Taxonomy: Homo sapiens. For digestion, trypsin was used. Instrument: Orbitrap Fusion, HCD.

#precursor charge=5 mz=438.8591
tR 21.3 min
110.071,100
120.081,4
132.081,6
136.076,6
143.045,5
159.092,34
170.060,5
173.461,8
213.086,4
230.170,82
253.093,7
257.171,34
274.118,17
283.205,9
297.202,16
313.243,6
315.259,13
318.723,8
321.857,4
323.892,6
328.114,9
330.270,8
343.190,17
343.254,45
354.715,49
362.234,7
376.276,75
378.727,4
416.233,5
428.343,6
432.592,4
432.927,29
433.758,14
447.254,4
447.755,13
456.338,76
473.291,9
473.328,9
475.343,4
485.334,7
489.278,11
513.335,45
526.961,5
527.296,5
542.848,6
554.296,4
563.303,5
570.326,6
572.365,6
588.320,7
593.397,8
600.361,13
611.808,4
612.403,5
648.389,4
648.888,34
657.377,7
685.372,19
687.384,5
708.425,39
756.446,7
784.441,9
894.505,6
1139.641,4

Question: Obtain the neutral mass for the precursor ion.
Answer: The m/z less the proton mass (1.00728), all multiplied by 5, is 2189.259 Da.

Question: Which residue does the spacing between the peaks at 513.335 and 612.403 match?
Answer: Here the gap is 99.068, a match for valine (V) with its residue mass of 99.068.

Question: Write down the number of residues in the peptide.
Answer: Residue count: 12.

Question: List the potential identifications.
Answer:
1. (+229.16)-ILHDWPDDK(+229.16)VHK(+229.16)	confident

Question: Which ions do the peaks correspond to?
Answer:
ion	m/z
immonium H	110.071
cleaved tag	230.170
b2	456.338
y1	376.276
b4^2	354.715
b1	343.254
y2	513.335
b4	708.425
immonium W	159.092
y7^2	648.888
y2^2	257.171
y7^3	432.927
int PDDK(+229.16)	685.372
b3^2	297.202
b5^2	447.755
y6^2	600.361
a1	315.259
int PDDK(+229.16)V	784.441
int PDD	328.114
int DK(+229.16)	473.291
b3	593.397
y4^2	485.334
int HD	253.093
int DDK(+229.16)	588.320
y5^3	362.234
a2	428.343
y5^2	542.848
y4^3	323.892
b5	894.505
int DDK(+229.16)V	687.384
b9^3 isotope	527.296
b9^3	526.961
y3	612.403
int PD	213.086

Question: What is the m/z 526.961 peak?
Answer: That's b9^3 at m/z 526.961, in other words the first 9 residues (ILHDWPDDK), charge 3+.

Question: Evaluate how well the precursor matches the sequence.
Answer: Error +1.2 ppm vs. calculated m/z 438.8586.